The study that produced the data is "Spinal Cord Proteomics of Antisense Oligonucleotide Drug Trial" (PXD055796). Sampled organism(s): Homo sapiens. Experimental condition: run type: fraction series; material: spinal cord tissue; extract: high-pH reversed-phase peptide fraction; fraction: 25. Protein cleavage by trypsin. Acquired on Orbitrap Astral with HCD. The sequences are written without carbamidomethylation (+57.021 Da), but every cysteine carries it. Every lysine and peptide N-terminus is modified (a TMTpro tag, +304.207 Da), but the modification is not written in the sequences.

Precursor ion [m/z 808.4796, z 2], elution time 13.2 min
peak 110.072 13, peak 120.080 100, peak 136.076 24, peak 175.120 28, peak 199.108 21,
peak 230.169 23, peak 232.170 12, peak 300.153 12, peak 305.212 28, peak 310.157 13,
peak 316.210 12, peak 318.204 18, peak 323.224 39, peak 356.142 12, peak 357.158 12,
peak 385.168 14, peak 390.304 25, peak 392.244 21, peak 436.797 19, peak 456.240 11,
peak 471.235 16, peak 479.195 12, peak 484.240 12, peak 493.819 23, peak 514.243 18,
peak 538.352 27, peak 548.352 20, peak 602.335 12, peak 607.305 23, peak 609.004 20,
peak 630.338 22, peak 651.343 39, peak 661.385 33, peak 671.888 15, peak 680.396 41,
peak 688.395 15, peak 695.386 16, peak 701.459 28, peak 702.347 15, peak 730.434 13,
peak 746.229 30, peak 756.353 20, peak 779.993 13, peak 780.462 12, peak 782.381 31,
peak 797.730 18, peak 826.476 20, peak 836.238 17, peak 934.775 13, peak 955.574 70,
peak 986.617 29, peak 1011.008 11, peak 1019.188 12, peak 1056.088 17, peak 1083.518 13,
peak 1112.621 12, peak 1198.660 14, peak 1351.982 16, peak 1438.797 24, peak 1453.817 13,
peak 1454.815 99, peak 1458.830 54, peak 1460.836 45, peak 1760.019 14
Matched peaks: y1 +R (175.120) | y5 (630.338) | y8 +LLV (955.574) | y10 +QD (1198.660) | b3 +LQD (661.385) | b6 +LLV (986.617) | y4-17 (514.243) | a1 (390.304) | tag ion (305.212)
Hits:
1) LQDLLVVPMQR: probable, 90%
Molecular formula: C66[13C]7H127N17[15N]2O19S
Share of listed intensity explained: 18%
Bond coverage: 4 of 10
Neutral mass: 1614.945 Da